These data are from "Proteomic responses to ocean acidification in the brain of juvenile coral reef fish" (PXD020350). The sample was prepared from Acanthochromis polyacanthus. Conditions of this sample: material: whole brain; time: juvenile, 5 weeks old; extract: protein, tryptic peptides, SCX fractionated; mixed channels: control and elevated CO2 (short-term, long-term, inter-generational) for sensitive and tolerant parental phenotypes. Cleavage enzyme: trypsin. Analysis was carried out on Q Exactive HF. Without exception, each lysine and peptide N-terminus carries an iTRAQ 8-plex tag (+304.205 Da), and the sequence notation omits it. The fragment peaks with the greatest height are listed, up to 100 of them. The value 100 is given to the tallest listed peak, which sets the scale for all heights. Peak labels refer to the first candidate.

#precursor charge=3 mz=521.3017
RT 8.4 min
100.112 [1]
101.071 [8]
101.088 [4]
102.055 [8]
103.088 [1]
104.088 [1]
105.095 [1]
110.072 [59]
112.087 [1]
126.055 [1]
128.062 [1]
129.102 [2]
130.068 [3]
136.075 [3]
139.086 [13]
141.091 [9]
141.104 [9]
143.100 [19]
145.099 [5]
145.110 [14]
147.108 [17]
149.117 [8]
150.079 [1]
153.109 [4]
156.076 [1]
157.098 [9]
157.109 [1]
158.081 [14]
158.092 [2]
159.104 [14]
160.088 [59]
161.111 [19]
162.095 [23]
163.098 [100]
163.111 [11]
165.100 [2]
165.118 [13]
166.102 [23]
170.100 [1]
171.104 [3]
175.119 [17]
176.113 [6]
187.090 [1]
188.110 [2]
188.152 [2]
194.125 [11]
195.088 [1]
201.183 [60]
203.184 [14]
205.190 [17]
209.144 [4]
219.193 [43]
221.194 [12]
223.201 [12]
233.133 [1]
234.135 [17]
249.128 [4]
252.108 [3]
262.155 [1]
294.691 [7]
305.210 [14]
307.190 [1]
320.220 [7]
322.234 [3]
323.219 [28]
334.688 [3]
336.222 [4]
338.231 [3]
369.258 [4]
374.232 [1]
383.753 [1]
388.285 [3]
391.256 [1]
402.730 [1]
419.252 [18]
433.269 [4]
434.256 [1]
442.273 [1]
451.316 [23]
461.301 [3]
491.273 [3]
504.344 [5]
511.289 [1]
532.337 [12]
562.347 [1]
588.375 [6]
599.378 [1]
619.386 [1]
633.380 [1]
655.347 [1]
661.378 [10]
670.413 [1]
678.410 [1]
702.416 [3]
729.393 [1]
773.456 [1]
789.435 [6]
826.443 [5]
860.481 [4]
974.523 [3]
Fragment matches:
451.316  y1
588.375  y2
294.691  y2²⁺
702.416  y3
773.456  y4
419.252  b1
532.337  b2
661.378  b3
789.435  b4
860.481  b5
974.523  b6
391.256  a1
504.344  a2
633.380  a3
101.071  imm(Q)
102.055  imm(E)
110.072  imm(H)
305.210  cleaved tag
Assignment: NLEQANHK (prob. 0.99)
Molecular formula: C53[13C]14H112N20[15N]2O20
Precursor mass error: -0.1 ppm
Share of listed intensity explained: 21%
Bonds covered: 7 of 7
Protein: Keratin 18a, tandem duplicate 1 (A0A3Q1G7P9)
Neutral mass: 1560.883 Da